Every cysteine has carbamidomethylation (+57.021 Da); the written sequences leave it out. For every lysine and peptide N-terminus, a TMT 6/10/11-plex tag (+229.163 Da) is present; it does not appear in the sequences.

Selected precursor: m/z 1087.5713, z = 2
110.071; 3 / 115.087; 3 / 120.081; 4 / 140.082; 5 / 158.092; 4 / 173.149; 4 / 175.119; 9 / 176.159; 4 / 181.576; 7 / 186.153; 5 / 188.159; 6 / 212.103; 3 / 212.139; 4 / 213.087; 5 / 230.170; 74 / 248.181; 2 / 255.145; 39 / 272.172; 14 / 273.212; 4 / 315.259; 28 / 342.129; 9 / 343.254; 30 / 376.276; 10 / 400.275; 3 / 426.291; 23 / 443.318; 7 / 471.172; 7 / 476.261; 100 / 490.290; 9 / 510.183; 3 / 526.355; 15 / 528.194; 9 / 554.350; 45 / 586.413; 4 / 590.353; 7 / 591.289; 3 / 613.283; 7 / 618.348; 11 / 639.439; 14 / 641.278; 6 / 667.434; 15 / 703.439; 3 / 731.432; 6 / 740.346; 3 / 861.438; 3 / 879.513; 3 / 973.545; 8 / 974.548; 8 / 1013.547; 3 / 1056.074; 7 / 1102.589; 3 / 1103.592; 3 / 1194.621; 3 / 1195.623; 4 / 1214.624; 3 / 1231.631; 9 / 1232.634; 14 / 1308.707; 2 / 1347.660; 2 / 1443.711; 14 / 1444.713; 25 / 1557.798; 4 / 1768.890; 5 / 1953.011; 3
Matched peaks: {"120.081": "imm. F", "158.092": "y1-17", "175.119": "y1", "213.087": "int(PD)", "230.170": "intact tag", "255.145": "y2-17", "272.172": "y2", "315.259": "a1", "342.129": "int(PDE)", "343.254": "b1", "426.291": "b2-64", "471.172": "int(PDEE)", "476.261": "y4", "490.290": "b2", "528.194": "int(PDEEG)", "554.350": "b3-64", "590.353": "a3", "591.289": "y5", "618.348": "b3", "641.278": "int(PDEEGI)", "667.434": "b4-64", "703.439": "a4", "731.432": "b4", "879.513": "b6-64", "973.545": "y9", "974.548": "y9+i", "1102.589": "y10", "1103.592": "y10+i", "1194.621": "b9-64", "1195.623": "b9-64+i", "1231.631": "y11", "1443.711": "y13"}
Ranked matches:
#1 LM(+15.99)QIPDEEGIVIDGFPR: 99%
Modified residues: oxidation on M2
Elemental formula: C94[13C]4H157N22[15N]O30S
Monoisotopic mass: 2173.1292 Da
Share of listed intensity explained: 73%
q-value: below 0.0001
Organism: Mus musculus
Order taken from the database: P5-D6, G9-I12, G14-F15

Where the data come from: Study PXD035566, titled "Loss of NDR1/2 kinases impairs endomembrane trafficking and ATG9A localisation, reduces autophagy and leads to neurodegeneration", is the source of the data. Sampled organism(s): Mus musculus. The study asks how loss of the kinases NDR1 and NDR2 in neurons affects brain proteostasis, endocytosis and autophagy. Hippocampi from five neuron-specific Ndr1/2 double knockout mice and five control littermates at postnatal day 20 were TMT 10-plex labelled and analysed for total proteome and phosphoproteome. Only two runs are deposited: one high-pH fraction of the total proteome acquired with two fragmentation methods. Sample conditions: strain: C57BL/6J background; material: hippocampus; time: postnatal day 20; extract: total proteome (phospho-enrichment flow-through), high-pH reversed-phase fraction; tmt mix: 5 control and 5 Ndr1/2 double knockout hippocampi; fraction: high-pH fraction 4. Peptides were produced with trypsin as the protease. Recorded with HCD fragmentation (instrument: Orbitrap Eclipse).